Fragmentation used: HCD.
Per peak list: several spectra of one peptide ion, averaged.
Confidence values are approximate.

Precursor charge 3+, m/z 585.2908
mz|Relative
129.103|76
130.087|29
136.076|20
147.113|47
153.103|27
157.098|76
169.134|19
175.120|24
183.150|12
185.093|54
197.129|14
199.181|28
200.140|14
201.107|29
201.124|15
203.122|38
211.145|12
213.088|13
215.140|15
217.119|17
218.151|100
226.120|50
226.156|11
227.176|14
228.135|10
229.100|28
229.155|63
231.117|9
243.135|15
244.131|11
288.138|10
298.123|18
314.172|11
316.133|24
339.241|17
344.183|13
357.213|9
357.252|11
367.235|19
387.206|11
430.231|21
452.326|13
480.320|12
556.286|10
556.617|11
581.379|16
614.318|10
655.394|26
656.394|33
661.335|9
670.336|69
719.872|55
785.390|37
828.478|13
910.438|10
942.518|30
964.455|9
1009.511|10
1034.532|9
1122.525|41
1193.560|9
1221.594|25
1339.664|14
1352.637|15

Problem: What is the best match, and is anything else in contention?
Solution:
1) SPMVGTFYRTPSPDAK - 99%

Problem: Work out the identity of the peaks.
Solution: y1-H2O = 129.103, y1-NH3 = 130.087, imm Y = 136.076, y1 = 147.113, a2 = 157.098, b2 = 185.093, y2-H2O = 200.140, internal PM-CO = 201.107, y2-NH3 = 201.124, internal MV-CO = 203.122, internal PD = 213.088, y2 = 218.151, internal PM = 229.100, internal MV = 231.117, a3 = 288.138, b3-H2O = 298.123, b3 = 316.133, y4 = 430.231, y15+++ = 556.286, y15+++ iso1 = 556.617, y6 = 614.318, y12-H2O++ = 661.335, y12++ = 670.336, y13++ = 719.872, y14++ = 785.390, y9 = 1034.532, y12 = 1339.664